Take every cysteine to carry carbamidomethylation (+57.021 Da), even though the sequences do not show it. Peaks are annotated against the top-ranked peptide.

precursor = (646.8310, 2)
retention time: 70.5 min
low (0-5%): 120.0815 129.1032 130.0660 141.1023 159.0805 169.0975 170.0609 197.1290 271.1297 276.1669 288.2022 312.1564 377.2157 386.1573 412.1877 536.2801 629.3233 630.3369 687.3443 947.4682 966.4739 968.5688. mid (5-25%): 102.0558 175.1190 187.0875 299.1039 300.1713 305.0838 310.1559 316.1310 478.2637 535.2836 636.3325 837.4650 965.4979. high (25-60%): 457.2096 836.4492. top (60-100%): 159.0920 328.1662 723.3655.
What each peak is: y1 +R = 175.1190, y2 +T = 276.1669, y3 +T = 377.2157, y4 +T = 478.2637, y5 +G = 535.2836, y6 +T = 636.3325, y7 +S = 723.3655, y8 +L = 836.4492, y9 +E = 965.4979, b2 +(+27.99)-LW = 328.1662, b3 +E = 457.2096, b2-H2O = 310.1559, a2 = 300.1713, internal WE = 316.1310, Imm-E = 102.0558, Imm-W = 159.0920
Top hit: (+27.99)-LWELSTGTTTR
Probability correct: 85%
Other possibilities: something else (prob. 15%)
Mods: formylation on the N-terminus
Molecular formula: C56H89N15O20
Calculated monoisotopic mass: 1291.6408 Da
Precursor error: +5.1 ppm
Share of listed intensity explained: 83%
Cleavages seen: 9 of 10
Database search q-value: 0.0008
Protein match: Guanine nucleotide-binding protein subunit beta-like protein (SMACR_07639, A0A8S9A073)
Protein's organism: Sordaria macrospora
Stretches of unproven order: L1-W2

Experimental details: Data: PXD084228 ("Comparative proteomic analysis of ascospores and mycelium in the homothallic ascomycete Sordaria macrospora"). The biological material was derived from Sordaria macrospora. The sample: genotype: wild type; medium: SWG medium. The peptides result from digestion with trypsin. These are HCD spectra acquired on Q Exactive HF.